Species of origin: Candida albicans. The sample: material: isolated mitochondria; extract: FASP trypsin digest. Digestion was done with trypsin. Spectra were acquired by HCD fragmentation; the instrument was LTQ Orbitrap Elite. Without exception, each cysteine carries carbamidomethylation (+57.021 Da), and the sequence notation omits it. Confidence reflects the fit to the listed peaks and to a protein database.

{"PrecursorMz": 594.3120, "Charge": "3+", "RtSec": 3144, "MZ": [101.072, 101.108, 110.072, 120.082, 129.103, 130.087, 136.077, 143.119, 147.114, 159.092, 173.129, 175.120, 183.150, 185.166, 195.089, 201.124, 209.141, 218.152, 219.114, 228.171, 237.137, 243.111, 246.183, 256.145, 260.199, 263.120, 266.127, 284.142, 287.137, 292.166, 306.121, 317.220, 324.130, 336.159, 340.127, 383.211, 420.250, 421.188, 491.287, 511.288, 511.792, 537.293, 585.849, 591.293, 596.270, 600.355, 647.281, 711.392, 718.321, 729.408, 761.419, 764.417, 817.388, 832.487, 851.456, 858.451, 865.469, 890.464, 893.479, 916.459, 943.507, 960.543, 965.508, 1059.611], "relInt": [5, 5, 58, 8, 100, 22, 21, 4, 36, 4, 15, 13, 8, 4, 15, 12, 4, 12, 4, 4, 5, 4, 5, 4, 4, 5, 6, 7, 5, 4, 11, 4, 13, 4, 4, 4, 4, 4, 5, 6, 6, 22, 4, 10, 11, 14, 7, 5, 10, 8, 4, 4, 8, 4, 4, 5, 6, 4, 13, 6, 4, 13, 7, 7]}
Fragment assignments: 147.114 = y1 +K | 218.152 = y2 +A | 317.220 = y3 +V | 600.355 = y5 +PW | 865.469 = y7 +HQ | 729.408 = y13^2 | 195.089 = b2 +HG | 324.130 = b3 +E | 421.188 = b4 +P | 647.281 = b6 +PE | 718.321 = b7 +A | 817.388 = b8 +V | 916.459 = b9 +V | 591.293 = b11^2 +HQ | 129.103 = y1-H2O | 130.087 = y1-NH3 | 201.124 = y2-NH3 | 292.166 = y5-NH3^2 | 711.392 = y6-NH3 | 306.121 = b3-H2O | 209.141 = VH-CO internal | 237.137 = VH internal | 256.145 = PW-CO internal | 266.127 = HQ internal | 284.142 = PW internal | 383.211 = PWV internal | 101.072 = imm(Q) | 101.108 = imm(K) | 110.072 = imm(H) | 159.092 = imm(W)
Likeliest peptide: HGEPPEAVVHQPWVAK
Assignment confidence: 99%
Chemical formula: C82H121N23O22 | Precursor error: +4.8 ppm | Bonds covered: 11 of 15 | Order taken from the database: H1-G2, P5-E6, H10-Q11, P12-W13
Another precursor seems to contribute: KVQDILASSVK (2+, m/z 594.36): 228.171 = b2 | 246.183 = y2 | 420.250 = y4 | 491.287 = y5 | 832.487 = y8 | 960.543 = y9 | 1059.611 = y10